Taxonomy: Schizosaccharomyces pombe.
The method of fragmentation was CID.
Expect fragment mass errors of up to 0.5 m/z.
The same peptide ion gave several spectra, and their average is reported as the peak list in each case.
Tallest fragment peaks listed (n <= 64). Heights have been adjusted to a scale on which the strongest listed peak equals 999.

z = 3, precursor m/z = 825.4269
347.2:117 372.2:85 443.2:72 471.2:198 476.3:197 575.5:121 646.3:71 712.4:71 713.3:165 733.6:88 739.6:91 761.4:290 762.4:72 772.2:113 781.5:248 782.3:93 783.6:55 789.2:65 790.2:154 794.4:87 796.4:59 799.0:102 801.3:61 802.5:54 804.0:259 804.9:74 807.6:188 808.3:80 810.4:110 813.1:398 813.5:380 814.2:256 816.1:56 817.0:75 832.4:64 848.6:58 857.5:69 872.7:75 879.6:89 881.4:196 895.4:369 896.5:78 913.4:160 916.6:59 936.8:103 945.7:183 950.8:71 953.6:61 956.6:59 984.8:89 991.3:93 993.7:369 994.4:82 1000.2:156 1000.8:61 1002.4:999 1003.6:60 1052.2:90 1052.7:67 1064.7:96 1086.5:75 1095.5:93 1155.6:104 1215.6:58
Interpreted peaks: 347.2 = y3 +SLK; 476.3 = y4 +E; 575.5 = y5 +V; 646.3 = y6 +A; 761.4 = y7 +D; 832.4 = y8 +A; 781.5 = y15++; 881.4 = y17++ +TV; 1002.4 = y19++ +NQ; 1052.2 = y20++ +V; 372.2 = b3 +Q(pyro)FL; 471.2 = b4 +V; 713.3 = b6 +NQ; 913.4 = b8 +TV; 857.5 = b16++; 1000.2 = b19++ +DAV; 1064.7 = b20++ +E; 1086.5 = y11-NH3; 1215.6 = y12-NH3; 993.7 = y19-H2O++; 796.4 = b7-H2O; 895.4 = b8-H2O; 1095.5 = b10-H2O; 813.1 = b15-H2O++; 848.6 = b16-H2O++; 1155.6 = b22-H2O++; 443.2 = a4; 945.7 = y18++ or y9; 762.4 = y7 isotope
Assignment: Q(pyro)FLVNQTVSLEEGTLADAVESLK, 99%
Calculated mass: 2473.2588 Da
Protein: Probable ADP-ribosylation factor-binding protein C1F3.05 (SPAC1F3.05, Q10410)
Protein positions: 237-259
Species: Schizosaccharomyces pombe